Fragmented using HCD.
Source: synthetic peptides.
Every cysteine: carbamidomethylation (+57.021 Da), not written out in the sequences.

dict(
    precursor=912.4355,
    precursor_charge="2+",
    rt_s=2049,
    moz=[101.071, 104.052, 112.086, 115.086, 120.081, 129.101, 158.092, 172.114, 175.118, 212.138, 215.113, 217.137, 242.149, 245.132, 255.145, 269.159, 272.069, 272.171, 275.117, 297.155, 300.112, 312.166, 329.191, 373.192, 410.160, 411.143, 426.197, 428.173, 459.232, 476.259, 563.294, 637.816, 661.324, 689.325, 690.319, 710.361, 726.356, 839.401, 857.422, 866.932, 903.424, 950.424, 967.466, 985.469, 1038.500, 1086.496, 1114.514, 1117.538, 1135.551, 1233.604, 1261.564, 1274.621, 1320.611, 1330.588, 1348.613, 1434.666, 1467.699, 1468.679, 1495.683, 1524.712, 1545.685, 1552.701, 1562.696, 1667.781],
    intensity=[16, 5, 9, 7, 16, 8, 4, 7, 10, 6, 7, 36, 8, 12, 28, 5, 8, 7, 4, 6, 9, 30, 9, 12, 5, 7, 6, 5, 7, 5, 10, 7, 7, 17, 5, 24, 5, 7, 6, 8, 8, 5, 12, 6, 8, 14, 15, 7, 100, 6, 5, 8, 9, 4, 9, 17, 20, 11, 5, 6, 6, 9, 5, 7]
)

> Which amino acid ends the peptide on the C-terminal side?
Arginine (R)

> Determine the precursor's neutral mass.
It is 1822.856 Da, since (m/z − 1.00728) × 2 gives that value.

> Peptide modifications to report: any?
The answer is no.

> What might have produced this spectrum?
* MLQCRPAQEFSFGPR (confident)

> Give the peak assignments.
175.118 = y1; 272.171 = y2; 329.191 = y3; 476.259 = y4; 563.294 = y5; 710.361 = y6; 839.401 = y7; 967.466 = y8; 1038.500 = y9; 1135.551 = y10; 726.356 = y12 2+; 245.132 = b2; 373.192 = b3; 689.325 = b5; 857.422 = b7; 985.469 = b8; 1114.514 = b9; 1261.564 = b10; 1348.613 = b11; 1495.683 = b12; 1552.701 = b13; 158.092 = y1-NH3; 255.145 = y2-NH3; 312.166 = y3-NH3; 459.232 = y4-NH3; 950.424 = y8-NH3; 1117.538 = y10-H2O; 1274.621 = y11-NH3; 637.816 = y11-NH3 2+; 1434.666 = y12-NH3; 1562.696 = y13-NH3; 1330.588 = b11-H2O; 217.137 = a2; 661.324 = a5; 1320.611 = a11; 1524.712 = a13; 903.424 = precursor-H2O 2+; 242.149 = internal LQ; 297.155 = internal PAQ; 426.197 = internal PAQE; 101.071 = immonium Q; 104.052 = immonium M; 112.086 = immonium R-NH3; 120.081 = immonium F